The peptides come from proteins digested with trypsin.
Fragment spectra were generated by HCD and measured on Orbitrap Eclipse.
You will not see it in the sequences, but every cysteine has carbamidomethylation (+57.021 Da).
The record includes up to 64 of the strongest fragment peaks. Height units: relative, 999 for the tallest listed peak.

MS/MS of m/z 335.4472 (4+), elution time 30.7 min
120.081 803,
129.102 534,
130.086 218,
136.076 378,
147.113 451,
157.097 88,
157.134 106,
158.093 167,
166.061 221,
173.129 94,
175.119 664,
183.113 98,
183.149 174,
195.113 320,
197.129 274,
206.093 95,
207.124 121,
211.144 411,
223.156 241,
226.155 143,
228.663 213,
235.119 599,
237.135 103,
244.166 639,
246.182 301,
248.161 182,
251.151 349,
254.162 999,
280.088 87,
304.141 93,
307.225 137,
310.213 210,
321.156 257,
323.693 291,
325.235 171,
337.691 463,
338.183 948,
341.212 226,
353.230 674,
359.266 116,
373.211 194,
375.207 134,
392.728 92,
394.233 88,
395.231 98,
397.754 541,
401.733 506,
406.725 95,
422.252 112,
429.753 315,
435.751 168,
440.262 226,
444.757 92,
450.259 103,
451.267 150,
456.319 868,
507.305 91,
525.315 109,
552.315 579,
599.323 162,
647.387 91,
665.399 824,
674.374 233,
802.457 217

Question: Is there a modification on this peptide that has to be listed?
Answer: No, none to report.

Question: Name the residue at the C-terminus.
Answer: Arginine, symbol R.

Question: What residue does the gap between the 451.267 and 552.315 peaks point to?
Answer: Taking the difference yields 101.048, in agreement with threonine (T), residue mass 101.048.

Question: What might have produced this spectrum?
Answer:
1. RPVSPHLTIYR (confidence 99%)

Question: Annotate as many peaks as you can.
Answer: 136.076 (immonium Y); 158.093 (y1-NH3); 175.119 (y1); 197.129 (int PV); 207.124 (int PH-CO); 223.156 (int HL-CO); 235.119 (int PH); 237.135 (b2-NH3); 251.151 (int HL); 254.162 (b2); 321.156 (y2-NH3); 325.235 (a3); 337.691 (b6++); 338.183 (y2); 353.230 (b3); 392.728 (y6-H2O++); 394.233 (b7++); 401.733 (y6++); 422.252 (b4-H2O); 435.751 (b8-H2O++); 440.262 (b4); 444.757 (b8++); 450.259 (y7++); 451.267 (y3); 552.315 (y4); 647.387 (y5-H2O); 665.399 (y5); 674.374 (b6); 802.457 (y6)

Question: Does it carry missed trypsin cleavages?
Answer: Missed cleavages: none.

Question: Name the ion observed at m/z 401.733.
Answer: The signal at m/z 401.733 is annotated y6++: the last 6 residues (HLTIYR), charge 2+.

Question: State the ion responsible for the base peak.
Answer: The ion observed at m/z 254.162 is b2. It represents the first 2 residues (RP), charge 1+.